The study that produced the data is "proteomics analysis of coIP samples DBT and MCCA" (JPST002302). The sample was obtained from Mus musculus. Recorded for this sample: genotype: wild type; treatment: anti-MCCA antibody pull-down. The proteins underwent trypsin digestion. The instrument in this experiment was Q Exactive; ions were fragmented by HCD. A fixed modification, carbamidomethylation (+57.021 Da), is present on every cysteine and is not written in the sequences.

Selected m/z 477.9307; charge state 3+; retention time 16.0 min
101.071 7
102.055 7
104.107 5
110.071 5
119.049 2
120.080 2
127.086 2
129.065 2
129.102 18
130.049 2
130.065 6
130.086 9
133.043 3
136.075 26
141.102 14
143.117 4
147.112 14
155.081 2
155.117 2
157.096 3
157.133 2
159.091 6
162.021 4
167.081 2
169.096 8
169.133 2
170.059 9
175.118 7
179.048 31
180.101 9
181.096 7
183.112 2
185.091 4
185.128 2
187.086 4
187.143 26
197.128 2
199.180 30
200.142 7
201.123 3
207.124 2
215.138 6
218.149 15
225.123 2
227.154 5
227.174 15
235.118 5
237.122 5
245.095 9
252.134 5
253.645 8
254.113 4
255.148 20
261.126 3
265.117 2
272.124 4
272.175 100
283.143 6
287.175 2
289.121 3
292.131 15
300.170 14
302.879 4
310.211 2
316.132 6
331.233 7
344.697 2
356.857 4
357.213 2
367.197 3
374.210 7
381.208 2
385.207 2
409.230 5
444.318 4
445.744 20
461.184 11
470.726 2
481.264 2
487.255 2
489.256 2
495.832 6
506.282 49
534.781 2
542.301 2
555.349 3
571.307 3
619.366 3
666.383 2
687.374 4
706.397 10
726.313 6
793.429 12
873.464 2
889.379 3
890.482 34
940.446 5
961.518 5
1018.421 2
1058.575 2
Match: LIM[+15.9949]PAPSSLPHPR
Estimated confidence: very strong
Elemental formula: C64H106N18O17S | Precursor mass error: -0.1 ppm | Bonds covered: 11 of 12 | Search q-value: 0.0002
Fragment ions: {"175.118": "y1 +R", "272.175": "y2 +P", "409.230": "y3 +H", "506.282": "y4 +P", "253.645": "y4^2+", "619.366": "y5 +L", "706.397": "y6 +S", "793.429": "y7 +S", "890.482": "y8 +P", "445.744": "y8^2+", "961.518": "y9 +A", "481.264": "y9^2+", "1058.575": "y10 +P", "227.174": "b2 +LI", "374.210": "b3 +M[+15.9949]", "542.301": "b5 +PA", "489.256": "y4-NH3", "344.697": "y6-H2O^2+", "873.464": "y8-NH3", "310.211": "b3-CH4SO", "199.180": "a2", "141.102": "int. PA-CO", "157.096": "int. PS-CO", "167.081": "int. PS-H2O", "169.096": "int. PA", "183.112": "int. SL-H2O", "185.091": "int. PS", "201.123": "int. SL", "207.124": "int. PH-CO", "235.118": "int. PH", "245.095": "int. M[+15.9949]P", "254.113": "int. PSS-H2O", "261.126": "int. IM[+15.9949]", "272.124": "int. PSS", "316.132": "int. M[+15.9949]PA", "385.207": "int. PSSL", "110.071": "imm H"}